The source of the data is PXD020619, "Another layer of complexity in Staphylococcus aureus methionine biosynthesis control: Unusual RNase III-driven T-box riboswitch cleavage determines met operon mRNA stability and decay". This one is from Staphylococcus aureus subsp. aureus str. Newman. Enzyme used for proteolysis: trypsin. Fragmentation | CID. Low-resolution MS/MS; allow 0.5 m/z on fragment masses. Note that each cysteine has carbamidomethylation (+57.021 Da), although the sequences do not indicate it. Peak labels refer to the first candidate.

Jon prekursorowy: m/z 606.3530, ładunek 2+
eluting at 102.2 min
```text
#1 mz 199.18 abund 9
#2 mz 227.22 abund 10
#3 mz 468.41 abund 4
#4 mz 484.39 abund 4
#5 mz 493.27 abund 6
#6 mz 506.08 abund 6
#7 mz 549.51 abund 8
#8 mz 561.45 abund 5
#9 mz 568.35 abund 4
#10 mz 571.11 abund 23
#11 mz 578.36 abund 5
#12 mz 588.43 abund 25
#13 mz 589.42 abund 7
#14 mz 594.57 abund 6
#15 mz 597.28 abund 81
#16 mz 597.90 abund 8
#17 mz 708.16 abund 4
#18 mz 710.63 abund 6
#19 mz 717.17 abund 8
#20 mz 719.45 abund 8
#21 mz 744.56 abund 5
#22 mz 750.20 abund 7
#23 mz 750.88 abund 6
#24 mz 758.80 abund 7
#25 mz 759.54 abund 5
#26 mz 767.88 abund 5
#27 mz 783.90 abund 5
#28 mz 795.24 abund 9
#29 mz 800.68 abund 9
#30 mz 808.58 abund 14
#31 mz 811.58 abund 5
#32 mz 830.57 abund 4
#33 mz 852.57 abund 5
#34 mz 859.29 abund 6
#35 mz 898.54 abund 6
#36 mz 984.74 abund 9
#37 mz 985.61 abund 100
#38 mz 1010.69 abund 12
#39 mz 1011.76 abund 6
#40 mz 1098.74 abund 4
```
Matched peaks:
985.61,y9
597.28,precursor-H2O++
227.22,b2
199.18,a2
493.27,y9++
898.54,y8
811.58,y7
744.56,b7
468.41,y4
1098.74,y10
Candidate sequences:
  ILSSDDILSLK(+8.01) 99%
Modified residues: a heavy SILAC label on K11 | Formula: C47[13C]6H94N10[15N]2O19 | Calculated monoisotopic mass: 1210.6900 Da | Share of listed intensity explained: 50% | Backbone bonds with an ion: 5 of 10 | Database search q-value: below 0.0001 | Order not fixed by the main ion series: D5-I7, L8-K11